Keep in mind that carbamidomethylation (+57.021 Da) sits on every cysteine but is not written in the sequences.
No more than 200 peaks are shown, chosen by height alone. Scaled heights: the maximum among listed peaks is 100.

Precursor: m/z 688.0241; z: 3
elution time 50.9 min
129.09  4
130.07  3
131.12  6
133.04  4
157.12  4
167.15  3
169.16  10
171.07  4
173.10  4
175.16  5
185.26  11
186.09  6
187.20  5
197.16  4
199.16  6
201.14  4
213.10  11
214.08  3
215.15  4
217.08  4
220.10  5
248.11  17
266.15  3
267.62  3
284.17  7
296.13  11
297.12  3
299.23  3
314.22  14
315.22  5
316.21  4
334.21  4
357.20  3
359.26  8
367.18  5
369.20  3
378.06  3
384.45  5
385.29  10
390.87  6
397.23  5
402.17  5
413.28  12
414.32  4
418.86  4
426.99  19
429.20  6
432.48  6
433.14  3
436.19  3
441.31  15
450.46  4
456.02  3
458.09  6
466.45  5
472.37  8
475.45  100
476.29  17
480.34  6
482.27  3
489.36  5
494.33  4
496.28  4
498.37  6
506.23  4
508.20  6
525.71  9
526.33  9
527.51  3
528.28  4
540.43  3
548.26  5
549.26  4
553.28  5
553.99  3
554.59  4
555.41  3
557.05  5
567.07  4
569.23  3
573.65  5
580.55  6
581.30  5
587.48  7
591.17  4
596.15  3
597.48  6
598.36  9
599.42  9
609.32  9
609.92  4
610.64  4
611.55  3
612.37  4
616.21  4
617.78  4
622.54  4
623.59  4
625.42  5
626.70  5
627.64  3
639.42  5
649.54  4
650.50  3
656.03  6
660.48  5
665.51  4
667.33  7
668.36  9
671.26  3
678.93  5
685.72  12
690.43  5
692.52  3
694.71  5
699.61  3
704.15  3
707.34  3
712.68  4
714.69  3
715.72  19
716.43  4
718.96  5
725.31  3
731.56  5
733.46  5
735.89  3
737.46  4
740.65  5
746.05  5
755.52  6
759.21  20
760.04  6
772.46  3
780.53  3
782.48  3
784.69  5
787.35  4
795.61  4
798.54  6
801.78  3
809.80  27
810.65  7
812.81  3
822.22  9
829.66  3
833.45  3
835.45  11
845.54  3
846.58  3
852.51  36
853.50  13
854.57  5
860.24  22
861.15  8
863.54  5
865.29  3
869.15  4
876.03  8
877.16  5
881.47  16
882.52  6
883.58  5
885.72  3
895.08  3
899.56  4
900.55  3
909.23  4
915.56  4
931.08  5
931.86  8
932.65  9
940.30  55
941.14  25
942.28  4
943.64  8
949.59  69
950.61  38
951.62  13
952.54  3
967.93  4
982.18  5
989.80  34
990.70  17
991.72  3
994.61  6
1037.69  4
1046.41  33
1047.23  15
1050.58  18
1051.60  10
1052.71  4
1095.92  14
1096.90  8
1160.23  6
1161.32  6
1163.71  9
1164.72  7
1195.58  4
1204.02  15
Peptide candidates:
* QGSEPVSLTLTPPSATHPSR (prob. 99%)
PTMs: none | Formula: C88H144N26O31 | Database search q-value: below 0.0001 | Observed mass: 2061.050 Da | Order not fixed by the main ion series: Q1-E4, P5-V6, S7-L8, A15-T16, P18-S19
Identified fragments: 169.16 b(2)-NH3, 175.16 y(1), 359.26 y(3), 385.29 b(4)-NH3, 402.17 b(4), 426.99 y(8)++, 475.45 y(9)++, 496.28 y(4), 525.71 y(10)++, 598.36 b(6), 668.36 y(6), 755.52 y(7), 798.54 b(8), 822.22 y(16)-H2O++, 835.45 y(8)-NH3, 852.51 y(8), 853.50 y(8) M+1, 881.47 b(9)-H2O, 899.56 b(9), 949.59 y(9), 950.61 y(9) M+1, 1050.58 y(10), 1051.60 y(10) M+1, 1163.71 y(11), 1164.72 y(11) M+1

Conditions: Sample organism: Toxoplasma gondii. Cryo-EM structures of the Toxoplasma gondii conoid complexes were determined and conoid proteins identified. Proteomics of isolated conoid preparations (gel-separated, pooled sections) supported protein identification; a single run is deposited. Enzymatic digestion was performed using trypsin. MS instrument: Orbitrap Eclipse. Fragment m/z values are accurate only to about 0.5.